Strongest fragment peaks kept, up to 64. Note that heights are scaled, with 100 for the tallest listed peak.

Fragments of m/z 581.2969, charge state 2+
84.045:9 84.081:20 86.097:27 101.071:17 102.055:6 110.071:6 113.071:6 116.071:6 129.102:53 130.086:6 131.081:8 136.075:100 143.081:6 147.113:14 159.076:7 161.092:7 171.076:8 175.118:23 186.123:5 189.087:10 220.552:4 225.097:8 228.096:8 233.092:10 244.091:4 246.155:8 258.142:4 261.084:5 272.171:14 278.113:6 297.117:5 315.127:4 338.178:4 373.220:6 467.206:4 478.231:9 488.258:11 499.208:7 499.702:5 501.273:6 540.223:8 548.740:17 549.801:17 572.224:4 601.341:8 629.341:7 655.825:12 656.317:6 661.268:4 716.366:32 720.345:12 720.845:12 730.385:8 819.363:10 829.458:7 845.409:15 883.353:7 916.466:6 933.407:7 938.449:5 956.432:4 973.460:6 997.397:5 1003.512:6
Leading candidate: GTSSLSQQTPR
Assignment confidence: confident, 99%
Chemical formula: C46H80N16O19; Calculated mass: 1160.5786 Da; Observed mass: 1160.579 Da; Stretches of unproven order: G1-T2
Fragment assignments: [(716.366, "y6"), (86.097, "imm(L/I)"), (175.118, "y1"), (101.071, "imm(Q)"), (272.171, "y2"), (84.045, "imm(Q-NH3)"), (228.096, "b3-H2O"), (131.081, "a2"), (159.076, "b2"), (629.341, "y5"), (829.458, "y7"), (1003.512, "y9"), (373.220, "y3"), (501.273, "y4"), (315.127, "b4-H2O")]

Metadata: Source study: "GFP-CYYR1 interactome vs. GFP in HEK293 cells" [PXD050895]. The sample was obtained from Homo sapiens. Recorded for this sample: strain: HEK293; material: cell lysate; extract: GFP-Trap affinity pull-down. The digesting enzyme was trypsin. The measurements used Q Exactive HF-X as the mass spectrometer and HCD for fragmentation.